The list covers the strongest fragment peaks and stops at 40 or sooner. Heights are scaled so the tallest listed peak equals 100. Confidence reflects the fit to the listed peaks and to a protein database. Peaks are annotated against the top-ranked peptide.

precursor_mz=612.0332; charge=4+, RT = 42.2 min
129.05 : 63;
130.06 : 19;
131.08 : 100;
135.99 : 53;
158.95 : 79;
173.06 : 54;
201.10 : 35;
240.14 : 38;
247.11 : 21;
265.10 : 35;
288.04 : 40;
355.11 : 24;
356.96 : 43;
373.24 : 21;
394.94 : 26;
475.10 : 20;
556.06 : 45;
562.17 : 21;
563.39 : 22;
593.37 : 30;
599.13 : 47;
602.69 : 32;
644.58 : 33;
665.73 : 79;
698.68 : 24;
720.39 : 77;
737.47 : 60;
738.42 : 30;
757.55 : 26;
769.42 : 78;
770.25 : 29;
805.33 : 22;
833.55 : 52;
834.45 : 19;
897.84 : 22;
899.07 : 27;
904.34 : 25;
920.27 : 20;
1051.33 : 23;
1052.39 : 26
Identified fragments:
- 131.08: a2+
- 135.99: Y immonium
- 158.95: b2+
- 288.04: b3+
- 556.06: y13+++
- 562.17: y4+
- 599.13: y14+++
- 665.73: y16+++
- 769.42: y12++
- 805.33: y6+
- 833.55: y13++
- 897.84: y14++
- 920.27: y7+
- 1051.33: y8+
Plausible peptides:
  SAEYSIEKPM[+15.9949]EIMDQDKQMR: likely
  SAEYSIEKPMEIM[+15.9949]DQDKQMR: long shot
The doubt is over which residue is modified.

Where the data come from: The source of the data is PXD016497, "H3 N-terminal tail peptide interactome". Sampled organism(s): Xenopus laevis. Experimental condition: material: egg extract; extract: biotinylated H3.3 N-terminal tail peptide pull-down, streptavidin beads. enzyme=trypsin. Data were collected with HCD fragmentation on Orbitrap Fusion. The fragment scans are low resolution (about ±0.5 m/z).